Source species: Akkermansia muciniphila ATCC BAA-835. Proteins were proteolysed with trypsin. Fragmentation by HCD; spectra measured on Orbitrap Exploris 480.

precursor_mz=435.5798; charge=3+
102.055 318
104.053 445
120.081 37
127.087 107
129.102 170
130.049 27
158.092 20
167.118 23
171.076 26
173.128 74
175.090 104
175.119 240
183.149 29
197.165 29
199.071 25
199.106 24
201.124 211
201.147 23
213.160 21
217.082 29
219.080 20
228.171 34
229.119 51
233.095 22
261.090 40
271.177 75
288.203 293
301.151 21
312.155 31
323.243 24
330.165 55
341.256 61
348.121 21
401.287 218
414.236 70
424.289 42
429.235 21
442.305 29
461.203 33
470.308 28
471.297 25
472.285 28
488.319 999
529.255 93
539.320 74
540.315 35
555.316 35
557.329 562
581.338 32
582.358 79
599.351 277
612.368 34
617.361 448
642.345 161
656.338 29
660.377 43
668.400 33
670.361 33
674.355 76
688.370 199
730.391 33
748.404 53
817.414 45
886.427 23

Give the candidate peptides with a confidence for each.
KVLTDMESLIR (confident)

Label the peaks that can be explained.
102.055 [imm E]; 104.053 [imm M]; 158.092 [y1-NH3]; 173.128 [internal SL-CO]; 175.119 [y1]; 199.071 [internal TD-H2O]; 201.124 [internal SL]; 201.147 [y3 2+]; 213.160 [internal VL]; 217.082 [internal TD]; 228.171 [b2]; 233.095 [internal ME-CO]; 261.090 [internal ME]; 271.177 [y2-NH3]; 288.203 [y2]; 312.155 [internal LTD-H2O]; 323.243 [b3-H2O]; 330.165 [internal LTD]; 341.256 [b3]; 348.121 [internal TDM]; 401.287 [y3]; 424.289 [b4-H2O]; 429.235 [internal VLTD]; 442.305 [b4]; 470.308 [y4-H2O]; 471.297 [y4-NH3]; 488.319 [y4]; 539.320 [b5-H2O]; 557.329 [b5]; 599.351 [y5-H2O]; 617.361 [y5]; 660.377 [a6]; 670.361 [b6-H2O]; 688.370 [b6]; 730.391 [y6-H2O]; 748.404 [y6]; 817.414 [b7]; 886.427 [b8-H2O]

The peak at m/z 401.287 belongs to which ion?
m/z 401.287 is assigned as y3, that is, the last 3 residues (LIR), charge 1+.

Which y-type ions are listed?
y1, y2, y3, y4, y5 and y6.

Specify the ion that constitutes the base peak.
The ion y4 accounts for m/z 488.319: the last 4 residues (SLIR), charge 1+.